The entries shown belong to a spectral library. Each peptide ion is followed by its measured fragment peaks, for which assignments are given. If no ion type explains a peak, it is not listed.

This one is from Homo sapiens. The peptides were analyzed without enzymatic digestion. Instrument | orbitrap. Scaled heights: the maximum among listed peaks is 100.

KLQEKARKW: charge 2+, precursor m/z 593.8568
84.0815 8 immonium K-17
101.0715 2 immonium Q
101.1083 1 a1
242.1869 2 b2
352.2355 1 b3-18
560.3304 3 y4
584.8542 1 p-18^2+
688.4274 5 y5
817.4754 5 y6
854.5191 3 b7
927.5244 8 y7-18
928.5098 6 y7-17
945.5321 18 y7
965.5862 2 b8-17
982.6158 11 b8
1058.6099 17 y8
1186.7081 100 p
Estimated confidence: 99%

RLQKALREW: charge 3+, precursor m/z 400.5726
84.0440 15 immonium E-18
84.0816 33 immonium K-17
86.0974 18 immonium L/I
101.0716 7 immonium Q
112.0874 8 immonium R-17
159.0916 20 immonium W
242.1981 15 a2
253.1660 9 b2-17
255.1642 3 b4-17^2+
270.1929 39 b2
290.1896 18 b5-18^2+
290.6844 20 b5-17^2+
316.1299 3 y2-18
341.2277 3 int(ALR)
370.2582 12 a3
381.2271 3 b3-17
394.8982 13 p-17^3+
398.2520 41 b3
473.2165 5 y3-17
490.2402 21 y3
498.3076 2 b8^2+
509.3187 7 b4-17
526.3469 23 b4
597.3842 38 b5
603.3258 93 y4
674.3634 100 y5
802.4528 14 y6
912.5135 5 y7-18
1199.7050 87 p
Estimated confidence: 99%

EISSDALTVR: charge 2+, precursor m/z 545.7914
84.0452 6 immonium E-18
86.0972 21 immonium L/I
102.0557 6 a1
147.0763 6 int(SS-28)
157.0607 3 int(SS-18)
175.0716 4 int(SS)
175.1194 24 y1
201.1248 5 int(IS)
215.1391 70 a2
225.1244 8 b2-18
243.1351 8 b2
272.0872 4 int(SSD-18)
274.1880 5 y2
290.0977 4 int(SSD)
312.1553 15 b3-18
358.2070 2 y3-17
361.1339 3 int(SSDA)
375.2353 20 y3
488.3243 13 y4
559.3556 40 y5
674.3829 32 y6
761.4147 30 y7
848.4489 100 y8
Estimated confidence: 99%

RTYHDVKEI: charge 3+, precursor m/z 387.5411
84.0455 5 immonium E-18
84.0815 33 immonium K-17
86.0973 70 immonium L/I
102.0558 6 immonium E
110.0718 48 immonium H
132.1022 14 y1
136.0759 7 immonium Y
228.1714 5 int(VK)
243.1344 6 y2-18
253.0930 3 int(HD)
258.1577 5 b2
339.2018 1 int(VKE-18)
357.2147 2 int(VKE)
370.7015 1 y6^2+
381.5397 4 p-18^3+
389.2405 4 y3
393.2256 11 a3
421.2208 32 b3
441.7332 1 b7-18^2+
472.2388 5 int(DVKE)
530.2838 17 a4
558.2770 23 b4
603.3325 2 y5
656.2797 2 b5-17
673.3063 100 b5
772.3747 13 b6
900.4678 13 b7
1011.5021 16 b8-18
1029.5151 25 b8
Estimated confidence: 99%

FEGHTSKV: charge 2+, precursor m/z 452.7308
72.0819 33 immonium V
74.0611 2 immonium T
84.0454 3 immonium E-18
84.0818 19 immonium K-17
102.0555 5 immonium E
110.0717 8 immonium H
118.0867 14 y1
120.0811 100 immonium F
167.0924 3 int(GH-28)
195.0884 9 int(GH)
216.1347 4 int(SK)
239.1143 2 int(HT)
246.1815 5 y2
249.1238 55 a2
277.1187 19 b2
286.1638 3 y5^2+
296.1356 10 int(GHT)
305.6698 2 y6-18^2+
317.1829 3 int(TSK)
333.2131 4 y3
370.1904 6 y7-18^2+
383.1681 5 int(GHTS)
385.1851 3 b7-18^2+
425.1790 4 int(EGHT)
434.2629 11 y4
443.2068 6 a4
471.1973 6 b4
553.3121 2 y5-18
571.3180 4 y5
572.2463 6 b5
610.3312 8 y6-18
628.3423 44 y6
641.2720 6 b6-18
659.2784 5 b6
739.3740 4 y7-18
757.3849 22 y7
769.3632 2 b7-18
787.3745 14 b7
904.4510 36 p
Estimated confidence: 99%